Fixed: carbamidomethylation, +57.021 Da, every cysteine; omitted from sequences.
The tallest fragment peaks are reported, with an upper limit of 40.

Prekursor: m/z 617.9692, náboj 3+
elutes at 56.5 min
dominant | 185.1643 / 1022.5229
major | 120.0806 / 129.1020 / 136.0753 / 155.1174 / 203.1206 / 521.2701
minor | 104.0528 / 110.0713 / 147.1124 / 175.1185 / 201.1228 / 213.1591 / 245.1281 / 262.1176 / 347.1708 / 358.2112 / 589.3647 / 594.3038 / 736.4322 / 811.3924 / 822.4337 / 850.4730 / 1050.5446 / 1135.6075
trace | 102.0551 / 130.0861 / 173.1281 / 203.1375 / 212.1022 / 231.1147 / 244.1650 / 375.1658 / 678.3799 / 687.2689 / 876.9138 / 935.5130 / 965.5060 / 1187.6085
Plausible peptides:
1. VMGDVYHDLSTLPGGYK [0.99]
PTMs: none; Molecular formula: C83H126N20O26S; Calculated mass: 1850.8873 Da; Intensity explained: 41%; Backbone bonds with an ion: 8 of 16; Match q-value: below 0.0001; From protein: PH domain-containing protein DDB_G0267786-like (LOC116298227, A0A6P8IC33); Observed mass: 1850.886 Da; Residues whose order the peaks leave open: G3-Y6, S10-L12, P13-Y16
Fragment ions:
ion	m/z
immonium M	104.05
immonium H	110.07
y1-H2O	129.10
y1-NH3	130.09
immonium Y	136.08
y1	147.11
a2	203.12
internal PGG	212.10
b2	231.11
internal PGGY	375.17
y5	521.27
y11^2+	594.30
y15^2+	811.39
y8	822.43
y16^2+	876.91
y9	935.51
y10	1050.54
y11	1187.61

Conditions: The sample under study is from Actinia fragacea. The proteins were cleaved with trypsin. MS used: Q Exactive HF.